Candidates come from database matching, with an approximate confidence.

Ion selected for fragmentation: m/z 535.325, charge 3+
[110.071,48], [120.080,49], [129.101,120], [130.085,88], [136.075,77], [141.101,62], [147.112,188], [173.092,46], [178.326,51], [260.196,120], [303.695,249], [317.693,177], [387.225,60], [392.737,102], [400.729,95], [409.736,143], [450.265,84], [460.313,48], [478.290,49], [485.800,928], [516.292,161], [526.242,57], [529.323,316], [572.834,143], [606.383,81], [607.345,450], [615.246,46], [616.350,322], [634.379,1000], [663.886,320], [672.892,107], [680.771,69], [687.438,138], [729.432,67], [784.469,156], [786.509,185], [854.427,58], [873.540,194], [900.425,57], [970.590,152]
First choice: GGLRLHPSVNLSILK, secure
Modifications: none
Bond coverage: 9 of 14
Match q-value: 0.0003
Observed mass: 1602.953 Da
Residues whose order the peaks leave open: G1-H6
Annotated peaks:
- 110.071: Imm-H
- 129.101: y1-H2O+
- 130.085: y1-NH3+
- 147.112: y1+
- 260.196: y2+
- 317.693: b6++
- 400.729: b8-H2O++
- 409.736: b8++
- 450.265: b9-H2O++
- 460.313: y4+
- 485.800: y9++
- 516.292: b10++
- 529.323: precursor-H2O+++
- 572.834: b11++
- 606.383: a6+
- 607.345: b12-H2O++
- 616.350: b12++
- 634.379: b6+
- 663.886: b13-H2O++
- 672.892: b13++
- 687.438: y6+
- 729.432: b14++
- 786.509: y7+
- 873.540: y8+
- 970.590: y9+

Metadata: Species in the dataset: Yarrowia lipolytica and Rhodotorula toruloides. Conditions of this sample: strain: IFO0880; material: cells; method: label-free data-dependent acquisition, Orbitrap Fusion Lumos. Digest: trypsin. How were the ions fragmented? By HCD.